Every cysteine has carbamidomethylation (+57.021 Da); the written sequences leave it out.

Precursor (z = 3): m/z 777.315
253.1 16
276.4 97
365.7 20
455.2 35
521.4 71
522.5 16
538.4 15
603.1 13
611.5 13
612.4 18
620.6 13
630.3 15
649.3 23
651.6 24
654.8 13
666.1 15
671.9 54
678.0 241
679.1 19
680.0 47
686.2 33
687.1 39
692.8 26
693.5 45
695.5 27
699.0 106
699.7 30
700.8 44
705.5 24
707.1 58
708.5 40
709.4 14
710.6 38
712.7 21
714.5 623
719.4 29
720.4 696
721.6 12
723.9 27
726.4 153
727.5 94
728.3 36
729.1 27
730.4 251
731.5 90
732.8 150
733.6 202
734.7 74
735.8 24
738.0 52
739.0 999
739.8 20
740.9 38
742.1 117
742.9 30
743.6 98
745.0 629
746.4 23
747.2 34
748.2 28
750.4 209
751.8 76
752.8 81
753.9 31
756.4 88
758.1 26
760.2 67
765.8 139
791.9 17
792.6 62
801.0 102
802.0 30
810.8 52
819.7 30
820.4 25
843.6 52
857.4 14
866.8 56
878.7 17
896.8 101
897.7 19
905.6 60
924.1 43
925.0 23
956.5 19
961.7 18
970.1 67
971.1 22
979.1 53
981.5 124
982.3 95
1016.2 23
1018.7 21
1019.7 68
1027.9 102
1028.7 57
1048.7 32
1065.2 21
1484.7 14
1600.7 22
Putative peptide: NSS[+79.9663]DDEEDHQHLIPQNDTR [leaning] or NS[+79.9663]SDDEEDHQHLIPQNDTR [doubtful]
Localization is not certain.
Observed mass: 2328.923 Da
Assigned peaks (best match):
| m/z | ion |
|---|---|
| 276.4 | y2 |
| 695.5 | b12-H3PO4++ |
| 730.4 | y6 |
| 731.5 | y6 isotope |
| 745.0 | parent-H3PO4+++ |
| 751.8 | b13-H3PO4++ |
| 801.0 | b13++ |
| 843.6 | y7 |
| 924.1 | y15++ |
| 979.1 | b17-H3PO4++ |
| 981.5 | y16++ |
| 1016.2 | y17-H3PO4++ |
| 1027.9 | b17++ |
| 1065.2 | y17++ |
| 1600.7 | b13 |

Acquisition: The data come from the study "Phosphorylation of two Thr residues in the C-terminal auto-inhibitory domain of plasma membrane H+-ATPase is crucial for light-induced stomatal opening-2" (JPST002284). Sampled organism(s): Arabidopsis thaliana. Guard cell protoplasts, TCA precipitation, urea lysis, reduction/alkylation, Lys-C/trypsin digestion, HAMMOC titania phosphopeptide enrichment, nanoLC C18 (80 min gradient), LTQ-Orbitrap DDA. Enzyme: trypsin. The mass spectrometer was LTQ Orbitrap. Expect fragment mass errors of up to 0.5 m/z.